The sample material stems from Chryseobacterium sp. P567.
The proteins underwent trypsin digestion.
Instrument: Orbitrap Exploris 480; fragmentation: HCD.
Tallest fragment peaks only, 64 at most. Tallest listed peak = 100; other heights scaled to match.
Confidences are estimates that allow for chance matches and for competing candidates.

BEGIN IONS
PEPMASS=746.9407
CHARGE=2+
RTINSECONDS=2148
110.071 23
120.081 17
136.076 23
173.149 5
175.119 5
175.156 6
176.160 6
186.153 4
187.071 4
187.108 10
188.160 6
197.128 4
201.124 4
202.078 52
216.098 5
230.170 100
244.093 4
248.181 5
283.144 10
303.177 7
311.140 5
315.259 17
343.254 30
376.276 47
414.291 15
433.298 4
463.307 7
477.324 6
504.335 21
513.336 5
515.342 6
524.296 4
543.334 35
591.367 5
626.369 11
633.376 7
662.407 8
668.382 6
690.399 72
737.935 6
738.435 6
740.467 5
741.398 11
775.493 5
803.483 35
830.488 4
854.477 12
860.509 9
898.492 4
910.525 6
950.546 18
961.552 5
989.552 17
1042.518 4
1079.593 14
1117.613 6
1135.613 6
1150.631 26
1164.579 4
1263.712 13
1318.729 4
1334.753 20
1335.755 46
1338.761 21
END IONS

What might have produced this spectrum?
  (tmt)-LAEFIGEQK(tmt) [high, 99%]

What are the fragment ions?
ion	m/z
imm(F)	120.081
internal-GE	187.071
cleaved tag	230.170
a1	315.259
b1	343.254
y1	376.276
b2	414.291
y2	504.335
a3	515.342
b3	543.334
y3	633.376
a4	662.407
b4	690.399
precursor-H2O²⁺	737.935
precursor-NH3²⁺	738.435
a5	775.493
b5	803.483
b6	860.509
y6	950.546
a7	961.552
b7	989.552
y7	1079.593
b8	1117.613
y8	1150.631

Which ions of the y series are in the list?
y1, y2, y3, y6, y7 and y8.